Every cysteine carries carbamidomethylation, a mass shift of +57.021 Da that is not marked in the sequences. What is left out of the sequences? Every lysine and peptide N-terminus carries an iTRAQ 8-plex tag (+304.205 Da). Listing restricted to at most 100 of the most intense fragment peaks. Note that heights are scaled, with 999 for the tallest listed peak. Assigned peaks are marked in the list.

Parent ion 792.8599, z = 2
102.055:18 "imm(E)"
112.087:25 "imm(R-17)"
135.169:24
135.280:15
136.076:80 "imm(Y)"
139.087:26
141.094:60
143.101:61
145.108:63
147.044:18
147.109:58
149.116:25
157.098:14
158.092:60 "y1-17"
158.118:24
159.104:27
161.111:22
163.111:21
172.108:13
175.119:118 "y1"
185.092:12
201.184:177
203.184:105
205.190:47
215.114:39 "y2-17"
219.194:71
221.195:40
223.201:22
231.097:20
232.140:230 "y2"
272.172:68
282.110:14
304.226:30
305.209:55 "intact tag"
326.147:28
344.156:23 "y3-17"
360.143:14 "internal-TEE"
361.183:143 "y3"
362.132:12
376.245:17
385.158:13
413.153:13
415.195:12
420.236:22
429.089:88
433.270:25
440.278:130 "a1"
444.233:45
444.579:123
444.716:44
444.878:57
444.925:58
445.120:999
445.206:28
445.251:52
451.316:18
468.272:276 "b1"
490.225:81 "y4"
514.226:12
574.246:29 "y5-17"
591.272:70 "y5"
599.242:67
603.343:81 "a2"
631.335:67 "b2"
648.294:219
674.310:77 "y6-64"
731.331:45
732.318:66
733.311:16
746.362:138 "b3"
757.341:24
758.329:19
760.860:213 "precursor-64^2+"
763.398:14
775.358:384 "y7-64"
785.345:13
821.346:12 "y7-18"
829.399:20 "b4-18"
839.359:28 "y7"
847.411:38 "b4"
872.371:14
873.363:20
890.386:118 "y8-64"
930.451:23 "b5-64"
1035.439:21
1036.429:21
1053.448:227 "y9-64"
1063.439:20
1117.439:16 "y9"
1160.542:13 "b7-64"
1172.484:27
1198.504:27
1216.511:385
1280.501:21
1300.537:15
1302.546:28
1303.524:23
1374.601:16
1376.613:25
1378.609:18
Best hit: YYDTM(+15.99)TEEGR
Estimated confidence: secure
Modified residues: oxidation on M5 | Chemical formula: C60[13C]7H101N16[15N]O25S | Calculated mass: 1583.7080 Da | Backbone bonds with an ion: 9 of 9 | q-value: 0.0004 | Protein match: Sodium/potassium/calcium exchanger 2 (Slc24a2, O54701) | Location: 370-379

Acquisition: Source organism: Rattus rattus. Experimental condition: material: INS-1E insulinoma cells; strain: INS-1E. The enzyme used for digestion was trypsin. The peptide ions were fragmented by HCD; the mass spectrometer was LTQ Orbitrap Velos.